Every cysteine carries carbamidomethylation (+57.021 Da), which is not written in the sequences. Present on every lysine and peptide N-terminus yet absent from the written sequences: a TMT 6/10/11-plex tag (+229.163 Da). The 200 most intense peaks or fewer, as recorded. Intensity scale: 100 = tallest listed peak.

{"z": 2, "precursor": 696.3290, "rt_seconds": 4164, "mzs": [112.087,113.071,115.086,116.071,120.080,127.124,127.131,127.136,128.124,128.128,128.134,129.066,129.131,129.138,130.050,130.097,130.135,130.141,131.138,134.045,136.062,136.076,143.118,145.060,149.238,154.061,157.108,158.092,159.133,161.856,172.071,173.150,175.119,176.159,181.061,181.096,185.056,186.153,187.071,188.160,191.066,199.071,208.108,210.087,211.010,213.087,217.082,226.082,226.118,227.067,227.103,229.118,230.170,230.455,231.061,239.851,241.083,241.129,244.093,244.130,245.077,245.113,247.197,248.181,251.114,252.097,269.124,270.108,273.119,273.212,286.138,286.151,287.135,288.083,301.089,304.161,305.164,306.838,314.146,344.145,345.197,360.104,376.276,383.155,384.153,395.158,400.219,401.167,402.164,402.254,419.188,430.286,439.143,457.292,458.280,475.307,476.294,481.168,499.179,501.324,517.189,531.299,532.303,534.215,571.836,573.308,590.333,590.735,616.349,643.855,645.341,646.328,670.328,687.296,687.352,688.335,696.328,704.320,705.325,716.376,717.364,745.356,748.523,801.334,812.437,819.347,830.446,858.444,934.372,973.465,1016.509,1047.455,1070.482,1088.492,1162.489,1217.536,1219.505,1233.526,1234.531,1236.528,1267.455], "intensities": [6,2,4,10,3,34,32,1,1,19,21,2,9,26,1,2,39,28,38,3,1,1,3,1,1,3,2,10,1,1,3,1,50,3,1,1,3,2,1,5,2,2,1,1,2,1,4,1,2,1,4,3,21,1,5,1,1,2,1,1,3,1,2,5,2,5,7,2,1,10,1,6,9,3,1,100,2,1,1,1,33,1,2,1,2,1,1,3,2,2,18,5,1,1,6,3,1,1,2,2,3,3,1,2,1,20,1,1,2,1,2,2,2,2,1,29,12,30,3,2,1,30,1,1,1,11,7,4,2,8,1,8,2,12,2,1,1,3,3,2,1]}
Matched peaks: 175.12 [y1], 304.16 [y2], 419.19 [y3], 534.22 [y4], 704.32 [y6], 819.35 [y7], 934.37 [y8], 1047.46 [y9], 345.20 [b1], 458.28 [b2], 573.31 [b3], 688.34 [b4], 745.36 [b5], 858.44 [b6], 973.47 [b7], 1088.49 [b8], 1217.54 [b9], 157.11 [y1-H2O], 158.09 [y1-NH3], 286.15 [y2-H2O], 287.14 [y2-NH3], 402.16 [y3-NH3], 517.19 [y4-NH3], 687.30 [y6-NH3], 801.33 [y7-H2O], 401.17 [y7-H2O²⁺], 670.33 [b4-H2O], 1070.48 [b8-H2O], 430.29 [a2], 717.36 [a5], 830.45 [a6], 696.33 [precursor²⁺], 217.08 [internal-DE-CO], 227.07 [internal-DE-H2O], 229.12 [internal-LD], 231.06 [internal-DD], 245.08 [internal-DE], 286.14 [internal-DGI], 288.08 [internal-DDG], 344.15 [internal-LDD], 360.10 [internal-DDE], 112.09 [imm R-NH3], 230.17 [cleaved tag], 127.12 [reporter ion], 127.13 [reporter ion], 127.14 [reporter ion], 128.12 [reporter ion], 128.13 [reporter ion], 128.13 [reporter ion], 129.13 [reporter ion], 129.14 [reporter ion], 130.14 [reporter ion], 130.14 [reporter ion], 131.14 [reporter ion], 305.16 [y2+i], 705.33 [y6+i]
Matches:
1. N(+0.98)LDDGIDDER	99%
Calculated monoisotopic mass: 1390.6415 Da
Precursor mass error: +1.4 ppm
Intensity explained: 81%
Bond coverage: 9 of 9

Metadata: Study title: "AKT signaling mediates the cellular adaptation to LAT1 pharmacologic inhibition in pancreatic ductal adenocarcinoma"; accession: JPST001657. organism=Homo sapiens. The proteins were cleaved with trypsin. Which instrument? Q Exactive.